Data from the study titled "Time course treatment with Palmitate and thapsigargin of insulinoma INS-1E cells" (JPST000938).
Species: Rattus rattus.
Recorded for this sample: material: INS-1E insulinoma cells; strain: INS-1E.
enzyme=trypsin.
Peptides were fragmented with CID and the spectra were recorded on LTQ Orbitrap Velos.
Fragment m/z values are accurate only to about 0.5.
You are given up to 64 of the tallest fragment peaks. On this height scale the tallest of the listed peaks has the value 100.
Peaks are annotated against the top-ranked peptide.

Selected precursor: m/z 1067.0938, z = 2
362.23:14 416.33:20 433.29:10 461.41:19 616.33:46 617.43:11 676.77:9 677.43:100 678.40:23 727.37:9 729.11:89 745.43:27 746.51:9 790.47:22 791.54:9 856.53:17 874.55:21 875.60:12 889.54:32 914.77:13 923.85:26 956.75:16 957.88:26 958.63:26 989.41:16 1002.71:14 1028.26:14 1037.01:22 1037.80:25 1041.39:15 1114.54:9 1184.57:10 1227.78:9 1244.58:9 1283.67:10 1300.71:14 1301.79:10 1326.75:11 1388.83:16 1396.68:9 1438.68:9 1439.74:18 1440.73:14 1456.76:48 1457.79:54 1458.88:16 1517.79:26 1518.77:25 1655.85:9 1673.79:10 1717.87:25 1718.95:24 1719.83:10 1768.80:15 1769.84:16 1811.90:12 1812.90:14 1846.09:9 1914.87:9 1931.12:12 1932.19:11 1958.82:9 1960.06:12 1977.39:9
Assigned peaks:
- 416.33: y3 +QIR
- 616.33: y5 +AE
- 745.43: y6 +E
- 874.55: y7 +E
- 1244.58: y10 +ITR
- 1456.76: y12 +IV
- 729.11: y12++
- 362.23: b1 +(+304.21)-G
- 461.41: b2 +V
- 677.43: b4 +TD
- 790.47: b5 +I
- 889.54: b6 +V
- 1002.71: b7 +I
- 1388.83: b10 +TRE
- 1517.79: b11 +E
- 1717.87: b13 +AE
- 1846.09: b14 +Q
- 727.37: y6-H2O
- 856.53: y7-H2O
- 1114.54: y9-NH3
- 1326.75: y11-NH3
- 1655.85: y14-NH3
- 433.29: a2
- 1931.12: a15
- 617.43: y5 iso1
- 678.40: b4 iso1
- 746.51: y6 iso1
- 791.54: b5 iso1
- 875.60: y7 iso1
- 1457.79: y12 iso1
- 1518.77: b11 iso1
- 1718.95: b13 iso1
Peptide matches:
1. (+304.21)-GVTDIVITREEAEQIR - 0.99
Elemental formula: C84[13C]7H157N26[15N]O31; Monoisotopic mass: 2132.1744 Da; Matched intensity: 63%; Protein: 2-oxoglutarate and iron-dependent oxygenase domain-containing protein 3 (Ogfod3, Q5M843); Residues: 107-122; Neutral mass: 2132.173 Da; Residues whose order the peaks leave open: T3-D4, T8-R9, A12-E13, I15-R16